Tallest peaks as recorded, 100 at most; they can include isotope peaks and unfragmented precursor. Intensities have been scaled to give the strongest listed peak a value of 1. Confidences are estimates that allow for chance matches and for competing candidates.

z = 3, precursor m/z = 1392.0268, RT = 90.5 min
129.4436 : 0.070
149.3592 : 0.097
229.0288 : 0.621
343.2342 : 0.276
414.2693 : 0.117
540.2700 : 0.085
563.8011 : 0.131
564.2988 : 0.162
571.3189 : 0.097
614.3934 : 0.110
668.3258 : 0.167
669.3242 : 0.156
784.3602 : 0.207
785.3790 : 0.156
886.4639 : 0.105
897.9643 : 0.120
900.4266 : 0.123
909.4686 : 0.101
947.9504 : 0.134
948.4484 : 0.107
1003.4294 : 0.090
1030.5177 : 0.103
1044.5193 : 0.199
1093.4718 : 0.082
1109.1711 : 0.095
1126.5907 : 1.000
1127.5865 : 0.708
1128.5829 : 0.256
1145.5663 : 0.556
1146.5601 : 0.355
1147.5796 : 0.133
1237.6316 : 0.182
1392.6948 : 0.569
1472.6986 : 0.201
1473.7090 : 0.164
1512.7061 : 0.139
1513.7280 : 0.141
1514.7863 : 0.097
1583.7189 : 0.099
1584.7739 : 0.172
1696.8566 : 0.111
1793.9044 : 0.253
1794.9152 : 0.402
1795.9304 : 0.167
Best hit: KPSLC[+57.0215]QATSATPTEGPGDLLVEQPLAEEQPPC[+57.0215]GTSLAPVK
How sure: 90%
Formula: C179H293N47O63S2 | Error: -0.6 ppm | Intensity explained: 62% | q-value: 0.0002 | Protein: Rho GTPase-activating protein 39 (ARHGAP39, Q9C0H5) | Species: Homo sapiens | Measured neutral mass: 4173.059 Da | Order not shown by the fragments: K1-C5, Q6-A10, P12-E14, G15-Q23, L25-A26, E27-Q29, P30-T34, S35-L36, P38-K40
Marked peaks: 343.2342 y(3) | 414.2693 y(4) | 540.2700 int(PLAEE) | 563.8011 y(11)++ | 564.2988 y(11)++ M+1 | 614.3934 y(6) | 668.3258 int(PLAEEQ) | 947.9504 b(19)-NH3++ | 948.4484 b(19)-NH3++ M+1 | 1044.5193 b(10) | 1126.5907 y(11) | 1127.5865 y(11) M+1 | 1128.5829 y(11) M+2 | 1145.5663 b(11) | 1146.5601 b(11) M+1 | 1237.6316 y(12)-NH3 | 1472.6986 b(14) | 1473.7090 b(14) M+1 | 1512.7061 y(14) | 1696.8566 y(16) | 1793.9044 y(17) | 1794.9152 y(35)++

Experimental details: This sample is of Homo sapiens origin. Conditions of this sample: material: frontal cortex; clinical group: Alzheimer's disease. Cleaved with trypsin. Instrument: Orbitrap Eclipse; fragmentation: HCD.